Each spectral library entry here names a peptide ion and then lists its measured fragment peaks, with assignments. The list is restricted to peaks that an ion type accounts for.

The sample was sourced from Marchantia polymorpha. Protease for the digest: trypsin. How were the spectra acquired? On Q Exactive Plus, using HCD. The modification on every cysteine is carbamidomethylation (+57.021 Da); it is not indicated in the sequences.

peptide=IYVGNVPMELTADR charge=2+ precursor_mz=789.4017
136.075 13 imm. Y
175.119 12 y1
249.159 28 a2
271.140 14 int VGN
277.154 33 b2
370.209 5 int VGNV
376.221 3 b3
434.203 4 int YVGN
466.726 4 y8++
530.259 8 b5-NH3
547.288 4 b5
575.314 4 y5
618.357 3 a6
629.324 4 b6-NH3
646.354 6 b6
932.449 100 y8
1031.513 9 y9
1145.564 7 y10
1202.581 27 y11
1301.651 18 y12
Match probability: 99%

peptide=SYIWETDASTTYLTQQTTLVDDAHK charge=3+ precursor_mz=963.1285
110.071 4 imm. H
136.075 15 imm. Y
159.091 27 imm. W
223.107 78 a2
251.102 100 b2
272.175 10 int IW-CO
284.171 10 y2
300.171 15 int IW
316.128 13 int WE
355.207 9 y3
364.185 31 b3
417.174 5 int WET
470.235 11 y4
550.264 11 b4
585.261 22 y5
679.306 6 b5
684.329 18 y6
797.415 10 y7
898.461 14 y8
961.480 5 y17++
999.508 18 y9
1105.029 7 y20++
1105.532 14 y20++ isotope
1110.543 7 y10-NH3
1127.566 13 y10
1169.543 7 y21++
1238.598 6 y11-NH3
1254.088 6 y22-NH3++
1255.622 9 y11
1356.672 23 y12
1469.750 13 y13
1632.817 7 y14
1633.817 8 y14 isotope
Match probability: 99%

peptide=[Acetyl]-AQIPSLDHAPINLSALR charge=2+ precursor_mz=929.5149
101.071 12 imm. Q
114.055 13 b1
175.119 7 y1
214.119 5 a2
242.113 100 b2
288.203 4 y2
327.203 6 a3
355.197 21 b3
413.204 11 int PSLD
546.317 6 y10++
550.263 4 int PSLDH
743.407 9 y14-H2O++
752.416 93 y14++
808.962 11 y15++
883.534 37 y8
904.450 10 b8
920.992 8 prec-NH3++
947.497 3 a9
954.572 17 y9
975.487 12 b9
1091.638 21 y10
1206.654 14 y11
1319.742 4 y12
1406.765 5 y13
1503.826 84 y14
Match probability: 99%

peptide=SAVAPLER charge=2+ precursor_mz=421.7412
102.055 9 imm. E
112.087 11 imm. R-NH3
131.081 60 a2
141.065 9 b2-H2O
143.118 27 int AV-CO
158.092 9 y1-NH3
159.076 63 b2
171.112 21 int AV
175.119 58 y1
257.652 59 y4++
258.144 49 b3
304.160 9 y2
400.220 7 y3-NH3
417.243 20 y3
497.270 9 y4-NH3
514.297 100 y4
585.335 92 y5
684.402 63 y6
Match probability: 99%